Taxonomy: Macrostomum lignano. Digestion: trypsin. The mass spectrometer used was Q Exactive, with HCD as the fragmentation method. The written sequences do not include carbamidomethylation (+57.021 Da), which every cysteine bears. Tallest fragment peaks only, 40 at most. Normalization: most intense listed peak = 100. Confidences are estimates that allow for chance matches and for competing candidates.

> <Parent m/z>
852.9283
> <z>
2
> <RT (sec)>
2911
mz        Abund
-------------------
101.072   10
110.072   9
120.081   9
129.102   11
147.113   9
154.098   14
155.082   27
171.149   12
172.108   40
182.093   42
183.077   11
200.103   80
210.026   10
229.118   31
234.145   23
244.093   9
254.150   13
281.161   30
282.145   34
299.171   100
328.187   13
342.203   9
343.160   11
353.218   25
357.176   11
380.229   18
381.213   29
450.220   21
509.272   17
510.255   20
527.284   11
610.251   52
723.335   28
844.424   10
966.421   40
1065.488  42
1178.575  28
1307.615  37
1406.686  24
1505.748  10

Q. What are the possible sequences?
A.
1) QAVVEIVNEICSESK, 99%

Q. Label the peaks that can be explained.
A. 147.11 = y1, 234.15 = y2, 450.22 = y4, 610.25 = y5, 723.34 = y6, 966.42 = y8, 1065.49 = y9, 1178.58 = y10, 1307.62 = y11, 1406.69 = y12, 1505.75 = y13, 200.10 = b2, 299.17 = b3, 527.28 = b5, 129.10 = y1-H2O, 182.09 = b2-H2O, 183.08 = b2-NH3, 281.16 = b3-H2O, 282.15 = b3-NH3, 380.23 = b4-H2O, 381.21 = b4-NH3, 509.27 = b5-H2O, 510.26 = b5-NH3, 101.07 = a1, 172.11 = a2, 229.12 = int. VE, 244.09 = int. NE, 328.19 = int. VVE, 342.20 = int. VEI, 343.16 = int. VNE, 357.18 = int. NEI